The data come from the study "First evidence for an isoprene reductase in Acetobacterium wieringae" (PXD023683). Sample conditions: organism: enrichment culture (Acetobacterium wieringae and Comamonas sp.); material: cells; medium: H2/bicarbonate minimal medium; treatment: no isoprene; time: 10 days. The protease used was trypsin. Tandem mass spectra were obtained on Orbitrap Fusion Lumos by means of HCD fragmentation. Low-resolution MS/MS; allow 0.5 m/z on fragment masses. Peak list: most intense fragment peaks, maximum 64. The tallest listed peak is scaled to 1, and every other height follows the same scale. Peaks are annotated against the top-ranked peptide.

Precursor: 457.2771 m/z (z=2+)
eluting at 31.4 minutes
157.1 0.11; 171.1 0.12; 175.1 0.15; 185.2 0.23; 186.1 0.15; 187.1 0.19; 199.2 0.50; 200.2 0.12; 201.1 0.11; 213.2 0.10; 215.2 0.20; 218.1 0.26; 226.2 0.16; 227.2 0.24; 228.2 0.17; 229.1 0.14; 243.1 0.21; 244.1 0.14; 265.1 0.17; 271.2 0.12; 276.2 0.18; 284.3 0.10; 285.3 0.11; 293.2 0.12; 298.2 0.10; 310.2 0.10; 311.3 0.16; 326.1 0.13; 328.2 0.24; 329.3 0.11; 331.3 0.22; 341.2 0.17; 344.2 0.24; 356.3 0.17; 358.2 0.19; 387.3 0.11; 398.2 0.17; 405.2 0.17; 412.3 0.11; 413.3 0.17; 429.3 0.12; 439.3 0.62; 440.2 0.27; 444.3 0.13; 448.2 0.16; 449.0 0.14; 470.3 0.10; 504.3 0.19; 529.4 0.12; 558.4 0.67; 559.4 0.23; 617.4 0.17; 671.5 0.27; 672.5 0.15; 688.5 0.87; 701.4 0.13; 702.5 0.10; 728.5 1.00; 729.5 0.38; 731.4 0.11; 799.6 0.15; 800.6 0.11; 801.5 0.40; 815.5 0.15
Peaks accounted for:
b3	186.1
y2	218.1
b4	243.1
y3	331.3
b5	356.3
y4	444.3
precursor-H2O^2	448.2
b6	470.3
y5	558.4
y5 M+1	559.4
y6	671.5
y6 M+1	672.5
y7	728.5
y7 M+1	729.5
y8	799.6
Proposed sequence: GGAGINILAK
Certainty: secure, 99%
Formula: C40H72N12O12
Theoretical neutral mass: 912.5393 Da
Bonds covered: 7 of 9
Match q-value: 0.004